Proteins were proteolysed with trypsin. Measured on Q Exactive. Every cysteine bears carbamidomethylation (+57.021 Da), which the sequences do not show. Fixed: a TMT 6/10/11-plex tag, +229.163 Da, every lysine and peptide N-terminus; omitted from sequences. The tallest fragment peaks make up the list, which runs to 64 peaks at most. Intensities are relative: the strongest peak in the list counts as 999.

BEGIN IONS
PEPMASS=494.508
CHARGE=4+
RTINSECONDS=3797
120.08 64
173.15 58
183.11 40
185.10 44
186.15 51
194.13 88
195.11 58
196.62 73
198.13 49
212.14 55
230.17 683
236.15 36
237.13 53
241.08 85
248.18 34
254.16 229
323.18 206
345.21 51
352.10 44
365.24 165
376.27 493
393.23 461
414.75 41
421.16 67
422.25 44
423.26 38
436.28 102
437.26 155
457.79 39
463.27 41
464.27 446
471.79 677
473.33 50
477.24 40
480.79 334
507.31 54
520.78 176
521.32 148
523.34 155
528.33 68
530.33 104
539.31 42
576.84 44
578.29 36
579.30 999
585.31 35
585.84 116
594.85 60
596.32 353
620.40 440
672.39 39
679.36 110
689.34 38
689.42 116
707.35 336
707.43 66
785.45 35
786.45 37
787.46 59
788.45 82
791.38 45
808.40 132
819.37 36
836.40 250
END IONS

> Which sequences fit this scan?
YADQEVPRS[+79.9663]PFK
Confidence in the match: 99%
Competing matches: none in contention

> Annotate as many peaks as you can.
{"579.30": "b(3)", "230.17": "tag ion", "471.79": "y(6)-H3PO4++", "376.27": "y(1)", "393.23": "b(1)", "464.27": "b(2)", "620.40": "y(3)", "707.35": "b(4)", "836.40": "b(5)", "254.16": "int PR", "520.78": "y(6)++", "365.24": "a(1)", "523.34": "y(2)", "521.32": "y(7)-H3PO4++", "808.40": "a(5)", "689.42": "y(4)-H3PO4", "585.84": "y(8)-H3PO4++", "679.36": "a(4)", "436.28": "a(2)", "421.16": "int PRS[+79.9663]", "120.08": "Imm-F", "345.21": "y(4)-H3PO4++", "423.26": "y(5)-H3PO4++", "689.34": "b(4)-H2O", "819.37": "b(5)-NH3"}